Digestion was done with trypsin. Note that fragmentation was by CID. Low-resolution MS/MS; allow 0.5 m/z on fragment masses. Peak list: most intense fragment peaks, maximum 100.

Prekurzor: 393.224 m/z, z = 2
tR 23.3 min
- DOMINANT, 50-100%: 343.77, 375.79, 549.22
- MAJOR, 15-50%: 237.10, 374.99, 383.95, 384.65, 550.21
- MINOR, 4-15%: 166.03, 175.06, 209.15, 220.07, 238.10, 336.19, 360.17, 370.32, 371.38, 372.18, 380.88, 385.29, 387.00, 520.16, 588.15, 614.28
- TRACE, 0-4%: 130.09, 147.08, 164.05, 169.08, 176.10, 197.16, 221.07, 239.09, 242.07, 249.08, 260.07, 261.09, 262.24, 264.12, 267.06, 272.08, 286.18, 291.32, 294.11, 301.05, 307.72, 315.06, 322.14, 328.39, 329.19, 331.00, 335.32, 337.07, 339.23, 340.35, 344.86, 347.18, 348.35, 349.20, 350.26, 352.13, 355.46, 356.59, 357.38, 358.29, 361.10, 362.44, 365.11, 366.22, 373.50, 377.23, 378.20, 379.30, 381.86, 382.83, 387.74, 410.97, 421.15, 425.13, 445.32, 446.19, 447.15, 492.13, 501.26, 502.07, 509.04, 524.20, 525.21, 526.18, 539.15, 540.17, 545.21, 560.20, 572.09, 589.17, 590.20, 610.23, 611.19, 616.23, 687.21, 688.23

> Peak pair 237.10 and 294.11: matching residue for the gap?
gap=57.01; residue=glycine (G); residue mass=57.02

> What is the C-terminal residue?
Arginine, symbol R.

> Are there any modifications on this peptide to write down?
No, there is none to report.

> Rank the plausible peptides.
VHGAFVR
P(correct): 0.90
Other candidates: none found

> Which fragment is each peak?
- y_1, 175.06
- y_5, 549.22
- y_6 2+, 343.77
- b_2, 237.10
- b_3, 294.11
- b_4, 365.11
- b_6, 611.19
- b_2-NH3, 220.07
- b_4-H2O, 347.18
- a_2, 209.15
- p-H2O 2+, 383.95
- y_5 M+1, 550.21

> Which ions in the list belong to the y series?
y1, y5 and y6.

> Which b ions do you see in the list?
b2, b3, b4 and b6.

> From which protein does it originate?
DNA translocase FtsK (ftsK, Q8X5H9), residues 1230 to 1236.